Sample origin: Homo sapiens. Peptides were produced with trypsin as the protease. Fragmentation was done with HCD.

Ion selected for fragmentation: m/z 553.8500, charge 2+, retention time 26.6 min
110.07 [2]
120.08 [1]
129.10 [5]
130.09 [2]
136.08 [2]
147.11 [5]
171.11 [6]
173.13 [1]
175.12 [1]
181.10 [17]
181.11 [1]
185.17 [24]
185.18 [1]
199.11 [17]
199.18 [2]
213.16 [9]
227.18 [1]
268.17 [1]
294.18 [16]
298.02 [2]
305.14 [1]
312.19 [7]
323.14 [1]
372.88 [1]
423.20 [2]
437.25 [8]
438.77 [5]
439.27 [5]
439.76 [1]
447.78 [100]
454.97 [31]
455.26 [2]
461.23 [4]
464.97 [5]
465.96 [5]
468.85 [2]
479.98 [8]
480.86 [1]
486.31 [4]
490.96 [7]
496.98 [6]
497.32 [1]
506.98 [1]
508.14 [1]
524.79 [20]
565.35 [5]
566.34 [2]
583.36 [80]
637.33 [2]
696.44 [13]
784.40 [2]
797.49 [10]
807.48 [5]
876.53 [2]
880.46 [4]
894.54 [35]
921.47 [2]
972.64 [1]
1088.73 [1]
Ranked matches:
1) LVPTIPPNKK - 99%
Chemical formula: C52H91N13O13
Share of listed intensity explained: 72%
From protein: DNA-binding protein inhibitor ID-4 (ID4, P47928)
Location: 78-87
Species: Homo sapiens
Neutral mass: 1105.685 Da
Stretches of unproven order: L1-V2, P7-K9
Explained peaks:
129.10  y1-H2O
130.09  y1-NH3
147.11  y1
171.11  internal-PT-CO
181.10  internal-PT-H2O
185.17  a2
199.11  internal-PT
213.16  b2
294.18  internal-PTI-H2O
312.19  internal-PTI
437.25  internal-PPNK
438.77  y8-H2O 2+
439.27  y8-NH3 2+
447.78  y8 2+
486.31  y4
583.36  y5
696.44  y6
797.49  y7
876.53  y8-H2O
894.54  y8